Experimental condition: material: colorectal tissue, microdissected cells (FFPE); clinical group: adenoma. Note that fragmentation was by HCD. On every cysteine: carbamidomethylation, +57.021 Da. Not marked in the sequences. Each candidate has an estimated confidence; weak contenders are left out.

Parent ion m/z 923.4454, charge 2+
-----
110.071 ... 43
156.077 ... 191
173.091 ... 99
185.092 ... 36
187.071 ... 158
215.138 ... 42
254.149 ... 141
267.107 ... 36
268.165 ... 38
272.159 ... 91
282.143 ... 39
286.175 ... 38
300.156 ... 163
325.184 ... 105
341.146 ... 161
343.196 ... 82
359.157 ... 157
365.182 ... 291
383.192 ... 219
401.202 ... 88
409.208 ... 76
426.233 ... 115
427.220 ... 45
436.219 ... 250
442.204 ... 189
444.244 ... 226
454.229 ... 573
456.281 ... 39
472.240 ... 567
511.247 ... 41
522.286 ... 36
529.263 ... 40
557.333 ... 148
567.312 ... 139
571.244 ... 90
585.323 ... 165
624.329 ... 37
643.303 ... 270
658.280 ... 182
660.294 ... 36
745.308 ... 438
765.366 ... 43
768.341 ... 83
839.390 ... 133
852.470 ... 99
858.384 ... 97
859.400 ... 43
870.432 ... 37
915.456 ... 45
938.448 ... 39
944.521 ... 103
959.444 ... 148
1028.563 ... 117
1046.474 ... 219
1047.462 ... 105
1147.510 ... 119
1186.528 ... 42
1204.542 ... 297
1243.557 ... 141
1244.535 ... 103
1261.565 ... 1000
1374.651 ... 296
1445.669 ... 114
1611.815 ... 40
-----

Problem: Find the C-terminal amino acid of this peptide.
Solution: H, that is, histidine.

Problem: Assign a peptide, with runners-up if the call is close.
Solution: EGITAIGGTSTISSEGTQH
Estimated probability: 99%

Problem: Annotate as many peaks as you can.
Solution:
- 110.07: immonium H
- 156.08: y1
- 173.09: internal TA
- 187.07: b2
- 215.14: internal IT
- 267.11: y2-NH3
- 268.17: internal ITA-H2O
- 272.16: a3
- 282.14: b3-H2O
- 286.18: internal ITA
- 300.16: b3
- 343.20: internal GITA
- 383.19: b4-H2O
- 401.20: b4
- 442.20: y4
- 444.24: a5
- 454.23: b5-H2O
- 472.24: b5
- 567.31: b6-H2O
- 571.24: y5
- 585.32: b6
- 624.33: b7-H2O
- 658.28: y6
- 745.31: y7
- 765.37: y16-NH3++
- 858.38: y8
- 959.44: y9
- 1046.47: y10
- 1147.51: y11
- 1186.53: y12-H2O
- 1204.54: y12
- 1243.56: y13-H2O
- 1244.54: y13-NH3
- 1261.57: y13
- 1374.65: y14
- 1445.67: y15

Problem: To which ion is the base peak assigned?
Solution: The peak at m/z 1261.565 is the ion y13, which here means the last 13 residues (GGTSTISSEGTQH), charge 1+.

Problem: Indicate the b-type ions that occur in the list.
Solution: b2, b3, b4, b5 and b6.

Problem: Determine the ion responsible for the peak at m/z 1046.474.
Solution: m/z 1046.474 = y10; the last 10 residues (STISSEGTQH), charge 1+.